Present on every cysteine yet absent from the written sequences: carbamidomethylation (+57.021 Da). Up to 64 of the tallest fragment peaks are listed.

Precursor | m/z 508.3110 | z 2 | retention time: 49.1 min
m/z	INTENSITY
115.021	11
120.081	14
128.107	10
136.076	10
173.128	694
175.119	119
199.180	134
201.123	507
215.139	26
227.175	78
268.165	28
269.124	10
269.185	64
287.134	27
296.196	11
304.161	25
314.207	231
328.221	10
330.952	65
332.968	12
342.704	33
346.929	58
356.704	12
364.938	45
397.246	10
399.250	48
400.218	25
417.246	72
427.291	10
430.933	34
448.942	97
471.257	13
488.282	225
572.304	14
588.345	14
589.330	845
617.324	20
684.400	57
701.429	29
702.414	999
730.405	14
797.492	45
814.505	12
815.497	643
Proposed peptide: SLILTALQ(deam)R [firm]
Formula: C45H82N12O14 | Error: +0.1 ppm | Intensity explained: 90% | Neutral mass: 1014.607 Da | Order not shown by the fragments: S1-L2
Fragment matches: {"175.119": "y1", "304.161": "y2", "417.246": "y3", "488.282": "y4", "589.330": "y5", "702.414": "y6", "815.497": "y7", "201.123": "b2", "314.207": "b3", "427.291": "b4", "287.134": "y2-NH3", "400.218": "y3-NH3", "471.257": "y4-NH3", "572.304": "y5-NH3", "684.400": "y6-H2O", "342.704": "y6-H2O(2+)", "797.492": "y7-H2O", "399.250": "y7-H2O(2+)", "296.196": "b3-H2O", "173.128": "a2", "199.180": "int. LI-CO", "215.139": "int. LT", "227.175": "int. LI", "328.221": "int. ILT"}

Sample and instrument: The sample is from Homo sapiens. Proteins were digested with trypsin. Method used for fragmentation: HCD.